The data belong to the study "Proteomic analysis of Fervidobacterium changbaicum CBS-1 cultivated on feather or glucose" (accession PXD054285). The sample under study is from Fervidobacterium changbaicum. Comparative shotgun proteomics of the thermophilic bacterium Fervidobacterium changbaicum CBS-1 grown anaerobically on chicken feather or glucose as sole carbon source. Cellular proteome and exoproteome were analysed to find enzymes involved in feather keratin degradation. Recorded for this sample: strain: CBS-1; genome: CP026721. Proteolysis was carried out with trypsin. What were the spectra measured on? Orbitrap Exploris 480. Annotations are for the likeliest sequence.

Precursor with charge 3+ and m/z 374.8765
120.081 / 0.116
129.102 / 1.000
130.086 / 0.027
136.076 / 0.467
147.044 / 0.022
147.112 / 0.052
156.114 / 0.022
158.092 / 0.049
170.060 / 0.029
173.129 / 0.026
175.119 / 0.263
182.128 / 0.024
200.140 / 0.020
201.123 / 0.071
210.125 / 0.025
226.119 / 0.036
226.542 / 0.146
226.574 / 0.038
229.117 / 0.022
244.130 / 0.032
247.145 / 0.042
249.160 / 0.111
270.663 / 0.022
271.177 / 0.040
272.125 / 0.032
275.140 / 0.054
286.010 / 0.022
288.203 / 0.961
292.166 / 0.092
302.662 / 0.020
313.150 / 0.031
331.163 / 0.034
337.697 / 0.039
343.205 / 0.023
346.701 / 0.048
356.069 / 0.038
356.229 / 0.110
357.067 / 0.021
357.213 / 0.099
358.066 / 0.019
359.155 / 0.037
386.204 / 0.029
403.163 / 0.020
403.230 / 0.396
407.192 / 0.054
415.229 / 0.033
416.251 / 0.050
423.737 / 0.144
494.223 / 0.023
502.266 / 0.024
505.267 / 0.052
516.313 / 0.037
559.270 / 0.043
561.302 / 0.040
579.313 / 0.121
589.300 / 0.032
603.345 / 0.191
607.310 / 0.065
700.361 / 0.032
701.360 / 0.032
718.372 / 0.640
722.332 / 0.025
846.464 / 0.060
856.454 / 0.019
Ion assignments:
175.119	y(1) +R
288.203	y(2) +L
403.230	y(3) +D
516.313	y(4) +I
603.345	y(5) +S
718.372	y(6) +D
846.464	y(7) +K
423.737	y(7)++
505.267	y(8)++ +Y
607.310	b(5)
158.092	y(1)-NH3
271.177	y(2)-NH3
386.204	y(3)-NH3
700.361	y(6)-H2O
415.229	y(7)-NH3++
502.266	b(4)-H2O
589.300	b(5)-H2O
249.160	a(2)
579.313	a(5)
173.129	SI-CO internal
201.123	SI internal
229.117	ID internal
244.130	KD internal
292.166	YK internal
313.150	KDS-H2O internal
331.163	KDS internal
407.192	YKD internal
494.223	YKDS internal
136.076	imm Y
Proposed peptides:
1) LYKDSIDLR, almost certain
Modified residues: none
Formula: C50H83N13O16
Mass error: -0.4 ppm
Intensity explained: 63%
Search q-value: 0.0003
Source protein: Uncharacterized protein (CBS1_04960, A0ABX5QRW9)
Taxon: Fervidobacterium changbaicum
Stretches of unproven order: none